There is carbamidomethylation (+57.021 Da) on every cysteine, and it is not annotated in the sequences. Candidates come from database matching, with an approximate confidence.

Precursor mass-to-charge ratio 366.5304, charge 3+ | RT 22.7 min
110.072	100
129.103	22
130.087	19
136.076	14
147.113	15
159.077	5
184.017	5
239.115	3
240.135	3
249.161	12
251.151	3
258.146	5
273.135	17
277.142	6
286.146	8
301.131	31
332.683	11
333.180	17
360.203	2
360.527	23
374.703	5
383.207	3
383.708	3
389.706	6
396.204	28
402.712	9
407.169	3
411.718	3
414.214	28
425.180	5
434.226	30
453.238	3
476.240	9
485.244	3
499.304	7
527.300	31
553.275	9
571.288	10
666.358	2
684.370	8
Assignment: HYIIHTGEK
Certainty: 0.50
Not ruled out: HYLIHTGEK (prob. 0.50)
Precursor neutral mass: 1096.569 Da
Explained peaks (first sequence):
| m/z | ion |
|---|---|
| 147.113 | y1 |
| 333.180 | y3 |
| 434.226 | y4 |
| 571.288 | y5 |
| 286.146 | y5^2 |
| 684.370 | y6 |
| 301.131 | b2 |
| 414.214 | b3 |
| 527.300 | b4 |
| 332.683 | b5^2 |
| 383.207 | b6^2 |
| 411.718 | b7^2 |
| 476.240 | b8^2 |
| 129.103 | y1-H2O |
| 130.087 | y1-NH3 |
| 258.146 | y2-H2O |
| 553.275 | y5-H2O |
| 277.142 | y5-H2O^2 |
| 666.358 | y6-H2O |
| 396.204 | b3-H2O |
| 402.712 | b7-H2O^2 |
| 273.135 | a2 |
| 499.304 | a4 |
| 360.527 | p-H2O^3 |
| 159.077 | TG internal |
| 239.115 | HT internal |
| 251.151 | IH internal |
| 425.180 | HTGE internal |
| 110.072 | Imm-H |
| 136.076 | Imm-Y |
| 383.708 | b6^2 isotope |

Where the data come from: This sample is of Homo sapiens origin. The peptides come from proteins digested with trypsin. Precursor fragmentation: HCD.